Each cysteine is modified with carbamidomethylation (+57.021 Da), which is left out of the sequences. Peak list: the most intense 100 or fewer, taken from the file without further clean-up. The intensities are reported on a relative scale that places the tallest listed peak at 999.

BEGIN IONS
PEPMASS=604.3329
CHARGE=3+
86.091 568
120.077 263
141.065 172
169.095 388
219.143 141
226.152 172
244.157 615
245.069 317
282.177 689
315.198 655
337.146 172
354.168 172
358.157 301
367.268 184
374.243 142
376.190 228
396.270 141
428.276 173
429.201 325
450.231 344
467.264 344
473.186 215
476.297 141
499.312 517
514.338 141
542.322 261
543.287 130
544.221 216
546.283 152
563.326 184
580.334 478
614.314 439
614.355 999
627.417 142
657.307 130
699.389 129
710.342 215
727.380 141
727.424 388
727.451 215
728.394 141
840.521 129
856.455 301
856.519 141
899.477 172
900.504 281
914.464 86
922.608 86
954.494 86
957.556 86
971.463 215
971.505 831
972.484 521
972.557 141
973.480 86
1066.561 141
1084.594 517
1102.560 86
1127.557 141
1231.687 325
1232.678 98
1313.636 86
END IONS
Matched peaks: [(315.198, "y3"), (337.146, "b4-NH3"), (374.243, "IIF internal"), (376.190, "FID internal"), (429.201, "ELDA internal"), (450.231, "b5-NH3"), (467.264, "b5"), (563.326, "b6-NH3"), (580.334, "b6"), (614.355, "y6"), (727.424, "b7"), (727.451, "y7"), (954.494, "y9-NH3"), (971.505, "y9"), (1066.561, "b10-H2O"), (1084.594, "y10"), (1231.687, "y11")]
Top candidate: NAPAIIFIDELDAIAPK
Conf.: strong, 90%
Modified residues: none
Precursor mass error: -5.9 ppm
Explained intensity: 39%
Species: Homo sapiens
Neutral mass: 1809.977 Da

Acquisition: The sample derives from Homo sapiens. The sample: strain: 201B7 induced pluripotent stem cell line (passage 32); material: cell lysate tryptic digest. Protein cleavage by trypsin. The instrument in this experiment was TripleTOF 5600.